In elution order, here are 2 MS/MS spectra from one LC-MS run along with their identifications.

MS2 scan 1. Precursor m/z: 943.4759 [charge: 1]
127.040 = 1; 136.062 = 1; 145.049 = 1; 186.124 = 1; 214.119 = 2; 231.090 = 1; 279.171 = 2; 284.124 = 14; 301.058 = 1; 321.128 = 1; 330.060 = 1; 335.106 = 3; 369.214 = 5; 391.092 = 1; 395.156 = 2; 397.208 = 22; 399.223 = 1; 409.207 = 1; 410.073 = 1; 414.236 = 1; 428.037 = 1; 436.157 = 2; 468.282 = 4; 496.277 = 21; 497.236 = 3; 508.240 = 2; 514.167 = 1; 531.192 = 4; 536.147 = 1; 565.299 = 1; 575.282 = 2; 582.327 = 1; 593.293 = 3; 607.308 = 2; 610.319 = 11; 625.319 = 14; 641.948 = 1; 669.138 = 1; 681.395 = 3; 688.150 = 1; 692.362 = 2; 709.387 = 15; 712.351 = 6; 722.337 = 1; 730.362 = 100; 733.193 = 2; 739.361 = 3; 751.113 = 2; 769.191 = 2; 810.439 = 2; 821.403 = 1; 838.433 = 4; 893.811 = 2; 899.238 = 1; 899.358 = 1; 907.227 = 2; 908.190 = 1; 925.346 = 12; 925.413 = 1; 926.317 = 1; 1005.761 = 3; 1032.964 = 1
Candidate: NVPGEIVES, 95%
Fragment annotation:
730.362	y7
397.208	int PGEI
496.277	int PGEIV
709.387	b7
625.319	int PGEIVE
284.124	int PGE
610.319	b6
712.351	y7-H2O
838.433	b8
497.236	b5
593.293	b6-NH3
681.395	a7
214.119	b2
692.362	b7-NH3
810.439	a8
821.403	b8-NH3
186.124	a2
399.223	int GEIV
582.327	a6

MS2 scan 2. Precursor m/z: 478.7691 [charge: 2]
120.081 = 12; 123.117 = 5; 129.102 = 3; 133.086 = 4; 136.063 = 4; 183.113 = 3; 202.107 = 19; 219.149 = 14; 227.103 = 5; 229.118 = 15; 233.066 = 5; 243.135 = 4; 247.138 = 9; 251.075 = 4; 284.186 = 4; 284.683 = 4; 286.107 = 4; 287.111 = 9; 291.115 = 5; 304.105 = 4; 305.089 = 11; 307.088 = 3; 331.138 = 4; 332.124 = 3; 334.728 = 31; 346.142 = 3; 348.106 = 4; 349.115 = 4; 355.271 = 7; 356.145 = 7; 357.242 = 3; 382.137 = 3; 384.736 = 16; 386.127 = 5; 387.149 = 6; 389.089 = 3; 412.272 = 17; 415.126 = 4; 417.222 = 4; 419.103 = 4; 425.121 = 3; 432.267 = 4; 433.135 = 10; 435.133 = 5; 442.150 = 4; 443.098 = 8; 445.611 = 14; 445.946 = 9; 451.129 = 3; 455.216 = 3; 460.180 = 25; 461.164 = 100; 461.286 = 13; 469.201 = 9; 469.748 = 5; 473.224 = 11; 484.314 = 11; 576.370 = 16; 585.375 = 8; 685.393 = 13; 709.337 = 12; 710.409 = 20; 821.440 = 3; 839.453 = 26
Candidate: KLIEPEEV, 85%; else none of these, 15%
Fragment annotation:
839.453	b7
710.409	b6
229.118	y2-H2O
473.224	y4
484.314	b4
355.271	b3
821.440	b7-H2O
455.216	y4-H2O

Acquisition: The sample was sourced from Homo sapiens. Conditions of this sample: strain: A375; material: melanoma cells; extract: MHC class I immunopeptides (mild acid elution); method: Orbitrap Astral, data dependent acquisition. Undigested sample; no protease applied. Precursor fragmentation: HCD.